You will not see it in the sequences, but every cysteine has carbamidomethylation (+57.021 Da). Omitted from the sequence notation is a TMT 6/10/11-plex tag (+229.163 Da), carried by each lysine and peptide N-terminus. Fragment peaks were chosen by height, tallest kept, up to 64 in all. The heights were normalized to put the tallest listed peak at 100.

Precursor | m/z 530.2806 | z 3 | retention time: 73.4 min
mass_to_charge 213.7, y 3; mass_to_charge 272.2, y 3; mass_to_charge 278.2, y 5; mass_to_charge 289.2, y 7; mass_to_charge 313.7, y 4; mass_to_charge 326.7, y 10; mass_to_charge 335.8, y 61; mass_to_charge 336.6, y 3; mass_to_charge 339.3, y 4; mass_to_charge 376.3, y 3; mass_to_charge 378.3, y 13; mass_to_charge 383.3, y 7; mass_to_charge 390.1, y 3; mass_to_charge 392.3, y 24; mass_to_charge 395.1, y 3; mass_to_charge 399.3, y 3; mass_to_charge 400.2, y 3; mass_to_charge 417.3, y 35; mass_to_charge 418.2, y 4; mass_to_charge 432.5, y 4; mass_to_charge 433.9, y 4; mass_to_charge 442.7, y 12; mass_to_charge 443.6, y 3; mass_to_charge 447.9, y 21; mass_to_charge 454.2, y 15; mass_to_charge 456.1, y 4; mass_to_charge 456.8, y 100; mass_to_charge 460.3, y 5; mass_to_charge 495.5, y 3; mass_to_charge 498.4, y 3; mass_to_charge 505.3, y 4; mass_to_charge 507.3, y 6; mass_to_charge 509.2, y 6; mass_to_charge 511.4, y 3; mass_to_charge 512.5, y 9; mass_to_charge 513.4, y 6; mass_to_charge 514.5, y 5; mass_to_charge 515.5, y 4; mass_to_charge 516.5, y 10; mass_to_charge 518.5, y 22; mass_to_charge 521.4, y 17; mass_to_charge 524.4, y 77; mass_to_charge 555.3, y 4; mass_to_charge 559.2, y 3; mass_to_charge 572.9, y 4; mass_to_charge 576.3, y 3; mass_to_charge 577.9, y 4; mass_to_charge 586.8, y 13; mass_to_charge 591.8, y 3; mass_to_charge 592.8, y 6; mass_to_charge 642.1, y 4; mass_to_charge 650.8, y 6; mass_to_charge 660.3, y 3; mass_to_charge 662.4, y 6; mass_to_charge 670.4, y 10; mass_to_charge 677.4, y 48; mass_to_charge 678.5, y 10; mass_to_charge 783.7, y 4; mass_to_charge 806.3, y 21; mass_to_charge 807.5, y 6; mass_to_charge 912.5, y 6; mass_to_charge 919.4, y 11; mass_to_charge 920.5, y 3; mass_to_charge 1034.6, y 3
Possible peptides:
- SHTDLEFLQNR (prob. 0.99)
PTMs: only the fixed ones
Chemical formula: C66[13C]4H110N19[15N]O22
Error: -0.5 ppm
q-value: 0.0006
Source protein: PH domain-containing protein (PAPYR_4931, A0ABQ8UIS6)
Observed mass: 1587.820 Da
Fragment assignments:
mass_to_charge 213.7, y 3, id unknown; mass_to_charge 272.2, y 3, id unknown; mass_to_charge 278.2, y 5, id unknown; mass_to_charge 289.2, y 7, id unknown; mass_to_charge 313.7, y 4, id unknown; mass_to_charge 326.7, y 10, id unknown; mass_to_charge 335.8, y 61, id b4++; mass_to_charge 336.6, y 3, id unknown; mass_to_charge 339.3, y 4, id y5++; mass_to_charge 376.3, y 3, id unknown; mass_to_charge 378.3, y 13, id unknown; mass_to_charge 383.3, y 7, id unknown; mass_to_charge 390.1, y 3, id unknown; mass_to_charge 392.3, y 24, id b5++; mass_to_charge 395.1, y 3, id unknown; mass_to_charge 399.3, y 3, id unknown; mass_to_charge 400.2, y 3, id unknown; mass_to_charge 417.3, y 35, id y3; mass_to_charge 418.2, y 4, id y3 13C; mass_to_charge 432.5, y 4, id unknown; mass_to_charge 433.9, y 4, id unknown; mass_to_charge 442.7, y 12, id unknown; mass_to_charge 443.6, y 3, id unknown; mass_to_charge 447.9, y 21, id b6-H2O++; mass_to_charge 454.2, y 15, id b2; mass_to_charge 456.1, y 4, id unknown; mass_to_charge 456.8, y 100, id b6++; mass_to_charge 460.3, y 5, id y7++; mass_to_charge 495.5, y 3, id unknown; mass_to_charge 498.4, y 3, id unknown; mass_to_charge 505.3, y 4, id unknown; mass_to_charge 507.3, y 6, id unknown; mass_to_charge 509.2, y 6, id unknown; mass_to_charge 511.4, y 3, id unknown; mass_to_charge 512.5, y 9, id unknown; mass_to_charge 513.4, y 6, id unknown; mass_to_charge 514.5, y 5, id unknown; mass_to_charge 515.5, y 4, id unknown; mass_to_charge 516.5, y 10, id unknown; mass_to_charge 518.5, y 22, id unknown; mass_to_charge 521.4, y 17, id b7-H2O++; mass_to_charge 524.4, y 77, id p-H2O+++; mass_to_charge 555.3, y 4, id b3; mass_to_charge 559.2, y 3, id unknown; mass_to_charge 572.9, y 4, id unknown; mass_to_charge 576.3, y 3, id unknown; mass_to_charge 577.9, y 4, id unknown; mass_to_charge 586.8, y 13, id b8++; mass_to_charge 591.8, y 3, id unknown; mass_to_charge 592.8, y 6, id unknown; mass_to_charge 642.1, y 4, id unknown; mass_to_charge 650.8, y 6, id b9++; mass_to_charge 660.3, y 3, id unknown; mass_to_charge 662.4, y 6, id unknown; mass_to_charge 670.4, y 10, id b4; mass_to_charge 677.4, y 48, id y5; mass_to_charge 678.5, y 10, id y5 13C; mass_to_charge 783.7, y 4, id unknown; mass_to_charge 806.3, y 21, id y6; mass_to_charge 807.5, y 6, id y6 13C; mass_to_charge 912.5, y 6, id b6; mass_to_charge 919.4, y 11, id y7; mass_to_charge 920.5, y 3, id y7 13C; mass_to_charge 1034.6, y 3, id y8

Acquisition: The origin of the sample is Paratrimastix pyriformis. Recorded for this sample: material: cells; tmt channels: differential centrifugation subcellular fractions (LOPIT). Enzyme: trypsin. Note that the data were acquired on Orbitrap Fusion with CID fragmentation. Fragments were measured at unit resolution, so match them within 0.5 m/z.